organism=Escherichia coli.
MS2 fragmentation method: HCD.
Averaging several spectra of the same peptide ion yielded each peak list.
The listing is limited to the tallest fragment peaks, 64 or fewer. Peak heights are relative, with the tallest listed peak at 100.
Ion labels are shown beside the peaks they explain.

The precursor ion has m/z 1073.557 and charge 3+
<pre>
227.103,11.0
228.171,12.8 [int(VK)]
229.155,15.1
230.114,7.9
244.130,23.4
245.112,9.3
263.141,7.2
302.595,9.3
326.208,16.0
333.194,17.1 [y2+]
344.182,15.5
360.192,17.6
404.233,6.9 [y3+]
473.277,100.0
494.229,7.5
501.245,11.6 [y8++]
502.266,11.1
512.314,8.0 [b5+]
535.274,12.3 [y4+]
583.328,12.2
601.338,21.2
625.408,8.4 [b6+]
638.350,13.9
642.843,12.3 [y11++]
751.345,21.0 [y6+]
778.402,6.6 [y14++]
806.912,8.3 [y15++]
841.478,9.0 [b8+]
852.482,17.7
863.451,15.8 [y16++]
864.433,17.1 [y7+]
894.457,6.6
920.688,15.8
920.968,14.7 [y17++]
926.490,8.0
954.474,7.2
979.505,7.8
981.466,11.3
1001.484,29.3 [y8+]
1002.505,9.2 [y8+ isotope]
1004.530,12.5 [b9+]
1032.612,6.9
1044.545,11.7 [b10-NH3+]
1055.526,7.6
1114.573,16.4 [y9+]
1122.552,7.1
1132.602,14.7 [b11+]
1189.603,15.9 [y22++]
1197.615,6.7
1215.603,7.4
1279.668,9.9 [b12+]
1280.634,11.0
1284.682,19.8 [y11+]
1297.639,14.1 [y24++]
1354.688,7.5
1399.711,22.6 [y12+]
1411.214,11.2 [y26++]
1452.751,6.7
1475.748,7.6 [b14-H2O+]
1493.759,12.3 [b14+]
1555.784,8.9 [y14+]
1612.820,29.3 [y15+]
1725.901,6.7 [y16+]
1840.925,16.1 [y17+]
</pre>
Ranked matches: {"GIVKNLTDYGAFVDLGGVDGLLHITDMAWK": "99%"}
Formula: C147H228N36O43S | Theoretical neutral mass: 3217.6482 Da | Intensity explained: 51% | Bonds covered: 20 of 29 | Species: Escherichia coli